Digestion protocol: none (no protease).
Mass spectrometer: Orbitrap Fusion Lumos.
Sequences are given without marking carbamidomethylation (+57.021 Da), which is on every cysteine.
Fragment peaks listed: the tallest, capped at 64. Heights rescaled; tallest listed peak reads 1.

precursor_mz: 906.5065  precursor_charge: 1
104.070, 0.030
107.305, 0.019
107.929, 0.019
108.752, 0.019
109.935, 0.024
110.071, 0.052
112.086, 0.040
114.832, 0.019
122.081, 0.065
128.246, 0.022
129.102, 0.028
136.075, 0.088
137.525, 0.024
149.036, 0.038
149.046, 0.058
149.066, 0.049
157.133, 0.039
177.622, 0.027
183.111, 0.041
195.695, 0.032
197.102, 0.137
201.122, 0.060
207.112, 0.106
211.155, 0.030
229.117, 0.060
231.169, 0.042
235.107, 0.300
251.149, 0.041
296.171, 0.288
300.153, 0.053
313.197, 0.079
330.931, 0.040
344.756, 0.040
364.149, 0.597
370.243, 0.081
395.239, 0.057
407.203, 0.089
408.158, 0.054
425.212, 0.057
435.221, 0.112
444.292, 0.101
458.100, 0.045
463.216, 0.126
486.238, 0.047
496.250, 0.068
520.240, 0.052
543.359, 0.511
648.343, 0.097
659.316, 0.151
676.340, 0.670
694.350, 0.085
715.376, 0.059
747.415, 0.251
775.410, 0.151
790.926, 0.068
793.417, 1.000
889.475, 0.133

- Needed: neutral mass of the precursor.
  Mass (neutral) 905.499 Da, computed as (m/z − 1.00728) × 1.

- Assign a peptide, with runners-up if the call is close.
  YAEVGRVL (high, 99%)

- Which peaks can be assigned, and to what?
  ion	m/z
y2	231.169
y4	444.292
y5	543.359
b2	235.107
b3	364.149
b4	463.216
b5	520.240
b6	676.340
b7	775.410
b6-NH3	659.316
a2	207.112
a4	435.221
a6	648.343
a7	747.415
precursor-NH3	889.475
EV-CO internal	201.122
EV internal	229.117
AEV internal	300.153
VGR internal	313.197
Imm-R-NH3	112.086
Imm-Y	136.075

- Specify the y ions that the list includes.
  y2, y4 and y5.

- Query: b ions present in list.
  b2, b3, b4, b5, b6 and b7.